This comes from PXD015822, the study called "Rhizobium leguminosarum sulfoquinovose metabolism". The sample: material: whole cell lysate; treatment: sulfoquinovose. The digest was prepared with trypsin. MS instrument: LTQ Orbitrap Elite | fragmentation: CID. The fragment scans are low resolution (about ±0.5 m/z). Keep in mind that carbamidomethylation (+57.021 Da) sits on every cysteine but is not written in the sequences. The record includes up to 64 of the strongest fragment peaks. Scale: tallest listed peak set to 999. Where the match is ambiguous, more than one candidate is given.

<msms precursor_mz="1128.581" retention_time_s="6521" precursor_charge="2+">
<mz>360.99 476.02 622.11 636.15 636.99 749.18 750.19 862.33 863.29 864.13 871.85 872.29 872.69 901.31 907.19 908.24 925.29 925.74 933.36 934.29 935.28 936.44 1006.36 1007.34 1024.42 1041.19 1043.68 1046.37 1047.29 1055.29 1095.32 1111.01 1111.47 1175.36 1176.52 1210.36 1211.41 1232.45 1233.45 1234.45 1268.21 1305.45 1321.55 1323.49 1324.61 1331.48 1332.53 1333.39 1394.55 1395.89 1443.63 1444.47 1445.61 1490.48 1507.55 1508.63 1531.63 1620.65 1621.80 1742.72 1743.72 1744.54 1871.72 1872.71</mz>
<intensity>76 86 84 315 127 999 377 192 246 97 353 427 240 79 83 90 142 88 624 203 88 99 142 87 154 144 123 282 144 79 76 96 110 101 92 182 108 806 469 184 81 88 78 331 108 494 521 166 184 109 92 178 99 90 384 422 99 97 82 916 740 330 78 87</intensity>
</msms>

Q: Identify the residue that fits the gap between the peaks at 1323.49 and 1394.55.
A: Taking the difference yields 71.06, in agreement with alanine (A), residue mass 71.04.

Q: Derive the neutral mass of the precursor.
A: Subtract 1.00728 from the m/z and multiply the result by 2: 2255.147 Da.

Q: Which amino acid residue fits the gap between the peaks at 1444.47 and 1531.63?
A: Subtraction gives 87.16, which matches the residue mass of serine (S) (87.03).

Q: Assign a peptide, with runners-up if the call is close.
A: VADVEPNSIVGEIAILCDVSR
Estimated confidence: confident

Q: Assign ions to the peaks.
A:
| m/z | ion |
|---|---|
| 360.99 | y3 |
| 476.02 | y4 |
| 636.15 | y5 |
| 636.99 | y5 M+1 |
| 749.18 | y6 |
| 750.19 | y6 M+1 |
| 862.33 | y7 |
| 872.29 | y16²⁺ |
| 907.19 | b9-H2O |
| 908.24 | b9-NH3 |
| 925.29 | b9 |
| 933.36 | y8 |
| 934.29 | y8 M+1 |
| 936.44 | y17²⁺ |
| 1006.36 | b10-H2O |
| 1024.42 | b10 |
| 1043.68 | y19²⁺ |
| 1046.37 | y9 |
| 1047.29 | y9 M+1 |
| 1175.36 | y10 |
| 1176.52 | y10 M+1 |
| 1210.36 | b12 |
| 1211.41 | b12 M+1 |
| 1232.45 | y11 |
| 1233.45 | y11 M+1 |
| 1305.45 | b13-H2O |
| 1323.49 | b13 |
| 1324.61 | b13 M+1 |
| 1331.48 | y12 |
| 1394.55 | b14 |
| 1444.47 | y13 |
| 1445.61 | y13 M+1 |
| 1507.55 | b15 |
| 1508.63 | b15 M+1 |
| 1531.63 | y14 |
| 1620.65 | b16 |
| 1621.80 | b16 M+1 |
| 1742.72 | y16 |
| 1743.72 | y16 M+1 |
| 1871.72 | y17 |
| 1872.71 | y17 M+1 |

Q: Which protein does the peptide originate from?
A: Cyclic nucleotide-binding domain-containing protein (ELI19_30955, A0ABD7PI41, Rhizobium leguminosarum), residues 73 to 93 (other genes whose proteins hold it: 10).

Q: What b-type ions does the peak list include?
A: b9, b10, b12, b13, b14, b15 and b16.

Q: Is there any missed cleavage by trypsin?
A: Count: 0.